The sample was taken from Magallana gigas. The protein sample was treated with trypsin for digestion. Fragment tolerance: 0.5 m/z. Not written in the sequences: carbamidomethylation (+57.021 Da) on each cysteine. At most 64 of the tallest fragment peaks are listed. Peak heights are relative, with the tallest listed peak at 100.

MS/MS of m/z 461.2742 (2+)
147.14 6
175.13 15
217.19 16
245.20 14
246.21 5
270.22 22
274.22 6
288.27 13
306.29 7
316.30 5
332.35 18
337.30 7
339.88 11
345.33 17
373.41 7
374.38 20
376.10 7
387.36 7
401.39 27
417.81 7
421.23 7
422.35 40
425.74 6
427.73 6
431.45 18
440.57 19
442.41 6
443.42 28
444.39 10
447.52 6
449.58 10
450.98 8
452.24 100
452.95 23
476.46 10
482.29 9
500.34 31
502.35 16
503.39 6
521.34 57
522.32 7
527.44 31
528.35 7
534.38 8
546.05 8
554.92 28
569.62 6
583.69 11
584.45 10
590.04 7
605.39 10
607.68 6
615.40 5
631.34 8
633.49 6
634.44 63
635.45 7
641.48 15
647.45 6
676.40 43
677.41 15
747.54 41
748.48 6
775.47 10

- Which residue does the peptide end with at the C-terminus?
  Lysine, K.

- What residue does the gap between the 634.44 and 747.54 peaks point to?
  Measured gap 113.10 versus residue mass 113.08: a match to leucine or isoleucine (L/I).

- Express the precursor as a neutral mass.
  920.534 Da, which is the difference m/z − 1.00728 multiplied by 2.

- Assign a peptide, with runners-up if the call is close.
  1. SSLLVFQK, 99%

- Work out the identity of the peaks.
  175.13: b2, 270.22: b3-H2O, 288.27: b3, 374.38: y6++, 401.39: b4, 417.81: y7++, 422.35: y3, 452.24: prec-H2O++, 482.29: b5-H2O, 500.34: b5, 521.34: y4, 522.32: y4 isotope, 634.44: y5, 635.45: y5 isotope, 647.45: b6, 747.54: y6, 748.48: y6 isotope, 775.47: b7

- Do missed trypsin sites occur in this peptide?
  There are none.